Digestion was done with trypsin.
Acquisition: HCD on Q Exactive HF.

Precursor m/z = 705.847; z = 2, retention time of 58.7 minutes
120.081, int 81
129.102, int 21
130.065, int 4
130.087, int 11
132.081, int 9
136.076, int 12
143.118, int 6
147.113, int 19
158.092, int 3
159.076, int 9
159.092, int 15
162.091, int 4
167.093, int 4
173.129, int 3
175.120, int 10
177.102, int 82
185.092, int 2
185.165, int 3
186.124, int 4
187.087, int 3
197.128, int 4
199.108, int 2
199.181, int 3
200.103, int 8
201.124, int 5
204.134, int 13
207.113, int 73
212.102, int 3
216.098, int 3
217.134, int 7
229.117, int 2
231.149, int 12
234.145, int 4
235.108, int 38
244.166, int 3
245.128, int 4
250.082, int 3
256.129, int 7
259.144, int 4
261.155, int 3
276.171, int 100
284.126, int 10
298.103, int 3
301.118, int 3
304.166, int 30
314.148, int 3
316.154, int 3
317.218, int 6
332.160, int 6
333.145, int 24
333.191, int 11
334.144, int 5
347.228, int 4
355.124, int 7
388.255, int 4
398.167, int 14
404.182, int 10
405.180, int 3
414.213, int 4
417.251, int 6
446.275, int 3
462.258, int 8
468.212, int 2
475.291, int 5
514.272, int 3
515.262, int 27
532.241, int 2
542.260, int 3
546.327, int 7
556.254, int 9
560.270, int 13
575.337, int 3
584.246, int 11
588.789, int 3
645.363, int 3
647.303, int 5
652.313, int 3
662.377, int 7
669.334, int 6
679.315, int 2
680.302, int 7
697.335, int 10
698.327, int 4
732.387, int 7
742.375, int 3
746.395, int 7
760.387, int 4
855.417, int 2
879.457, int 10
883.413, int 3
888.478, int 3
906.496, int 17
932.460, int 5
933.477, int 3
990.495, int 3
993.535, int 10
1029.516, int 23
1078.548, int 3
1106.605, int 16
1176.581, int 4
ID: SFFPE(+57.02)NWLWK - probable
Modified residues: carbamidomethylation on E5
Molecular formula: C71H91N15O16
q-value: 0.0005
Neutral mass: 1409.679 Da
Fragment matches: 147.113 [y1 +K], 333.191 [y2 +W], 446.275 [y3 +L], 746.395 [y5 +NW], 932.460 [y6 +E(+57.02)], 1029.516 [y7 +P], 515.262 [y7^2+], 1176.581 [y8 +F], 588.789 [y8^2+], 235.108 [b2 +SF], 129.102 [y1-H2O], 130.087 [y1-NH3], 207.113 [a2], 697.335 [p-NH3^2+], 398.167 [internal PE(+57.02)N], 414.213 [internal NWL], 584.246 [internal PE(+57.02)NW], 883.413 [internal PE(+57.02)NWLW], 120.081 [F immonium], 159.092 [W immonium]